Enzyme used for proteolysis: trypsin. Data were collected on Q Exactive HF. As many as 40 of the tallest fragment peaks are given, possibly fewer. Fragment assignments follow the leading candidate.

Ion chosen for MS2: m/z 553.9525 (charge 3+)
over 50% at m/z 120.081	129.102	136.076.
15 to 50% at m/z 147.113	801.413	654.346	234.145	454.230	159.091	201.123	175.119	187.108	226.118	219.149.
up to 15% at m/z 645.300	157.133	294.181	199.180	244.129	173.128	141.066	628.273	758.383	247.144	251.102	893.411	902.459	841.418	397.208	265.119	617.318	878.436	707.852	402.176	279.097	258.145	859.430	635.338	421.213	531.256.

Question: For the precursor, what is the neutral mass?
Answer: Take the m/z, subtract 1.00728, multiply what remains by 3, and you get 1658.836 Da.

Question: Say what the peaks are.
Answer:
y1: 147.11
y2: 234.15
y3: 397.21
y4: 454.23
y6: 654.35
y7: 801.41
y8: 902.46
b2: 244.13
b4: 531.26
b5: 645.30
b6: 758.38
b7: 859.43
y1-H2O: 129.10
b2-H2O: 226.12
b5-NH3: 628.27
b7-H2O: 841.42
b7-H2O++: 421.21
int. VT-CO: 173.13
int. VT: 201.12
int. FV-CO: 219.15
int. FV: 247.14
int. YS: 251.10
int. VTG: 258.15
int. WTN: 402.18
Imm-F: 120.08
Imm-Y: 136.08
Imm-W: 159.09

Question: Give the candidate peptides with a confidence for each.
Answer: DKWTNLTFVTGYSK
Conf.: confident
Competing matches: none

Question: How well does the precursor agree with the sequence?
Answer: That is an error of +3.2 ppm, since the calculated m/z is 553.9508.

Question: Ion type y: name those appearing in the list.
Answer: y1, y2, y3, y4, y6, y7 and y8.